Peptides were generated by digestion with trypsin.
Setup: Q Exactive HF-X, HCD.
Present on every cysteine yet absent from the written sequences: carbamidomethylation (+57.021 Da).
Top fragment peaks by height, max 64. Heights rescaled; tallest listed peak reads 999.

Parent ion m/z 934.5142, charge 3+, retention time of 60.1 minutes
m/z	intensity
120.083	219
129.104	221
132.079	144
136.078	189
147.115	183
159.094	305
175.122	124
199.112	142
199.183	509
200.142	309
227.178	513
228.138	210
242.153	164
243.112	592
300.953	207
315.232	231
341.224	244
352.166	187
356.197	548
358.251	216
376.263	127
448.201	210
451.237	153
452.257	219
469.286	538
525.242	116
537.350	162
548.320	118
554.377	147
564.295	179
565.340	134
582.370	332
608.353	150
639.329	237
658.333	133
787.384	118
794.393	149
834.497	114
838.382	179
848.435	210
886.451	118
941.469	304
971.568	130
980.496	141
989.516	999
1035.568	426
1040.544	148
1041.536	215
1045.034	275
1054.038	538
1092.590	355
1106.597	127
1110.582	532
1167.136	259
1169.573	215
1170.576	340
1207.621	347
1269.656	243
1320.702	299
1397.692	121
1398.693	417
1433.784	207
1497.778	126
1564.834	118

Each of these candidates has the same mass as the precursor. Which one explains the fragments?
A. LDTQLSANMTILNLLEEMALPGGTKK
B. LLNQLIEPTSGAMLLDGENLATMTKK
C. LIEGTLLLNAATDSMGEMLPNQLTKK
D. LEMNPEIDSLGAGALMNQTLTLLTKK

Choose B, LLNQLIEPTSGAMLLDGENLATMTKK. In terms of matched b and y ions, the counts are 3 for A, 16 for B, 3 for C and 2 for D.

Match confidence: 0.99
Assignments: 129.104 (y1-H2O), 147.115 (y1), 199.112 (internal PT), 199.183 (a2), 200.142 (internal LN-CO), 227.178 (b2), 228.138 (internal LN), 242.153 (internal QL), 243.112 (internal NQ), 341.224 (b3), 356.197 (internal LNQ), 358.251 (y3-H2O), 376.263 (y3), 452.257 (b4-NH3), 469.286 (b4), 554.377 (a5), 565.340 (b5-NH3), 582.370 (b5), 608.353 (y5), 989.516 (y19^2), 1035.568 (y9), 1045.034 (y20-H2O^2), 1054.038 (y20^2), 1092.590 (y10), 1110.582 (y21^2), 1167.136 (y22^2), 1207.621 (y11), 1320.702 (y12), 1433.784 (y13), 1564.834 (y14)
Likely interfering peptide: GNPTVEVEVFTEAGGFGR [z=2] - 175.122 (y1), 564.295 (y6), 794.393 (y8), 941.469 (y9), 1169.573 (y11), 1397.692 (y13)